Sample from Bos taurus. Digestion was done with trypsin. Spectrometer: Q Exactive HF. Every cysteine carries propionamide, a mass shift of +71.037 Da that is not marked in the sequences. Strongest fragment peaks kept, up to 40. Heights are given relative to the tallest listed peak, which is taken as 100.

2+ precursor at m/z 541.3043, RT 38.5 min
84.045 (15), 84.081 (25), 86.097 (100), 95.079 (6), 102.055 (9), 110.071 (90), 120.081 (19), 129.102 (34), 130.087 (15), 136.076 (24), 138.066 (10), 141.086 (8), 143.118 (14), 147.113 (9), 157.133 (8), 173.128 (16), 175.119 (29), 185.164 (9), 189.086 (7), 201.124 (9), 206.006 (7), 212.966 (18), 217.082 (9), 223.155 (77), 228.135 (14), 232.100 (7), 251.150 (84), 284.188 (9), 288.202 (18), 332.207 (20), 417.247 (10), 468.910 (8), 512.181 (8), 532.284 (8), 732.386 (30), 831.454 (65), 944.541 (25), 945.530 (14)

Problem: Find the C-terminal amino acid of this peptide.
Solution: Arginine, i.e. R.

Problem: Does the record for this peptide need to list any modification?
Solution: No, none.

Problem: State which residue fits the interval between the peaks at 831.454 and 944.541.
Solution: The difference is 113.087, which corresponds to leucine or isoleucine (L/I), residue mass 113.084.

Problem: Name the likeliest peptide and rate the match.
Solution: HLVTVDELR, confident

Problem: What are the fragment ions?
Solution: 86.097 [L/I immonium]; 110.071 [H immonium]; 251.150 [b2]; 223.155 [a2]; 831.454 [y7]; 732.386 [y6]; 175.119 [y1]; 944.541 [y8]; 332.207 [b3-H2O]; 288.202 [y2]; 173.128 [int(VT-CO)]; 84.045 [E-H2O immonium]; 417.247 [y3]; 102.055 [E immonium]; 201.124 [int(VT)]